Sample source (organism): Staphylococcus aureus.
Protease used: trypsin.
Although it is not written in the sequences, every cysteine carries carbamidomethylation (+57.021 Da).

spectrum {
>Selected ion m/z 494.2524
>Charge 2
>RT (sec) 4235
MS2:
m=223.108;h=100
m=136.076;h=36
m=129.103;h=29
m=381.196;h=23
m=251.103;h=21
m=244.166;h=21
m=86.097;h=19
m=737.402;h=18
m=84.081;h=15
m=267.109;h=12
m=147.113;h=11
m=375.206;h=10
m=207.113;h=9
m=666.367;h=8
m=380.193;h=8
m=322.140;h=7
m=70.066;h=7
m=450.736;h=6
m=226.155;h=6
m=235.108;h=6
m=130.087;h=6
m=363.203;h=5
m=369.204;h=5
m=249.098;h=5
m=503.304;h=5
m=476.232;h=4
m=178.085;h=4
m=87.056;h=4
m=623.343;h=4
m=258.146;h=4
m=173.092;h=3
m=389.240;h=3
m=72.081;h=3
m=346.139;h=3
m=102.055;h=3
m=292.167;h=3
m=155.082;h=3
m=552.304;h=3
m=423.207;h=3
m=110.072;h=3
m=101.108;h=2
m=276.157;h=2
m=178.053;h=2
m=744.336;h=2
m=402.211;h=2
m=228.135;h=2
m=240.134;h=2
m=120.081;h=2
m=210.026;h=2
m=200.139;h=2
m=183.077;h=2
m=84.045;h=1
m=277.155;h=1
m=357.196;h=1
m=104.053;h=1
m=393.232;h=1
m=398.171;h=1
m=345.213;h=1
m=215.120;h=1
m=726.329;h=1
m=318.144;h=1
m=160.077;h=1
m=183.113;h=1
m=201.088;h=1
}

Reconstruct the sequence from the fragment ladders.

The precursor, m/z 494.2524 with charge state 2+, has neutral mass 986.490 Da.

We read the y series from the C-terminus, starting from water plus a proton (19.018):
y1 147.113: +128.095 = K
y2 244.166: +97.053 = P
y3 375.206: +131.040 = M
y4 503.304: +128.098 = K
y5 666.367: +163.063 = Y
y6 737.402: +71.035 = A
End of the y ladder to MH+: 250.10 = perhaps S + Y (order unknown)

The b series is read from the N-terminus and starts from a proton (1.007):
b2 251.103: +250.096 = perhaps S + Y (order unknown)
b3 322.140: +71.037 = A
b 744.336: +422.196 = a gap (residues unknown)
What is left from the last b ion to MH+ less water: 225.15 = perhaps K + P (order unknown)

From these steps alone: [250.096]AYKMPK.

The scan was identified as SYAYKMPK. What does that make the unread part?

The gap of 250.096 is SY, calculated 250.095.
Whole peptide: calculated 986.490 Da, measured 986.490.

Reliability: 0.99
Peak assignments: {"147.113": "y1", "244.166": "y2", "375.206": "y3", "503.304": "y4", "666.367": "y5", "737.402": "y6", "369.204": "y6++", "450.736": "y7++", "251.103": "b2", "322.140": "b3", "744.336": "b6", "129.103": "y1-H2O", "130.087": "y1-NH3", "226.155": "y2-H2O", "357.196": "y3-H2O", "726.329": "b6-H2O", "223.108": "a2", "207.113": "internal YA-CO", "235.108": "internal YA", "292.167": "internal YK", "363.203": "internal AYK", "398.171": "internal YAY", "423.207": "internal YKM", "70.066": "Imm-P", "84.081": "Imm-K-NH3", "101.108": "Imm-K", "104.053": "Imm-M", "136.076": "Imm-Y"}